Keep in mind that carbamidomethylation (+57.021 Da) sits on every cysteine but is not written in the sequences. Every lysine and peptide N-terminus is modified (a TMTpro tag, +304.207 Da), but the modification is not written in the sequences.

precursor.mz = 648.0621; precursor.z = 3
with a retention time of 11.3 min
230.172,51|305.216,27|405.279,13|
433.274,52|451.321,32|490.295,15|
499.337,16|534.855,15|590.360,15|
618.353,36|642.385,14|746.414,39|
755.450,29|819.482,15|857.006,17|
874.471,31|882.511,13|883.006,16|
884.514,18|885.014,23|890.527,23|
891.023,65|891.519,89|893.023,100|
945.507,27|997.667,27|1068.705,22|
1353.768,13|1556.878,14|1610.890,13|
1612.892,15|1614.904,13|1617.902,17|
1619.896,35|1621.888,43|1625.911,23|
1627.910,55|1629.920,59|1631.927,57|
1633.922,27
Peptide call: QGQQQAGGKK
Confidence in the match: 99%
Calculated mass: 1941.1577 Da
Mass error: +3.5 ppm
Matched intensity: 34%
From protein: Heterogeneous nuclear ribonucleoprotein U (HNRNPU, Q00839)
Species: Homo sapiens
Observed mass: 1941.164 Da
Order taken from the database: G7-K9
Peak annotations:
451.321	y1
997.667	y4
499.337	y4++
1068.705	y5
534.855	y5++
755.450	y9++
433.274	b1
490.295	b2
618.353	b3
746.414	b4
874.471	b5
945.507	b6
405.279	a1
590.360	a3
642.385	parent-NH3+++
305.216	tag ion

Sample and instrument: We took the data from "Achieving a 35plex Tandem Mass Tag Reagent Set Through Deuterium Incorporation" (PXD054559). Sample organism: Homo sapiens. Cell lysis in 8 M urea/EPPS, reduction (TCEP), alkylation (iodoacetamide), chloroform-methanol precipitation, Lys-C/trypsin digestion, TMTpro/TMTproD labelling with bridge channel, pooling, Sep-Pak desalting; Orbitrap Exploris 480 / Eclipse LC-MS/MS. Recorded for this sample: material: cells. Enzyme: trypsin. Note that fragmentation was by HCD.